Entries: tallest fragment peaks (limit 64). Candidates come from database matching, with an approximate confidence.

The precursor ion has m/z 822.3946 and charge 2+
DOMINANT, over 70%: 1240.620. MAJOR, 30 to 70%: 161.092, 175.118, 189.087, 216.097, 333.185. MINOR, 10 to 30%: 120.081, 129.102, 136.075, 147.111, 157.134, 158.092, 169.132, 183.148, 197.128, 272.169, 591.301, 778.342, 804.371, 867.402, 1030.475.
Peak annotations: y1 (147.111) | y5 (591.301) | y7 (867.402) | y8 (1030.475) | y10 (1240.620) | b2 (189.087) | y1-H2O (129.102) | a2 (161.092) | internal SQ (216.097) | imm F (120.081) | imm Y (136.075)
Best candidate: TSSQPLYFESIDEK (confidence 90%)
Matched intensity: 64% | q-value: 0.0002 | Measured neutral mass: 1642.775 Da | Residues the ladder does not order: T1-S2, S3-Q4, P5-L6, F8-E9, S10-E13

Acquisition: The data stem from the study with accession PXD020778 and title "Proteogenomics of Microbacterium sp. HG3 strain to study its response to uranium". Sampled organism(s): Microbacterium sp. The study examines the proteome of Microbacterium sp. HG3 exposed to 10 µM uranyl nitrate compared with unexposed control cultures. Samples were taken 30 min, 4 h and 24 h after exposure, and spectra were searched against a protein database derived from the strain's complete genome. The sample: strain: HG3. Digestion: trypsin. For these measurements the instrument was Q Exactive HF.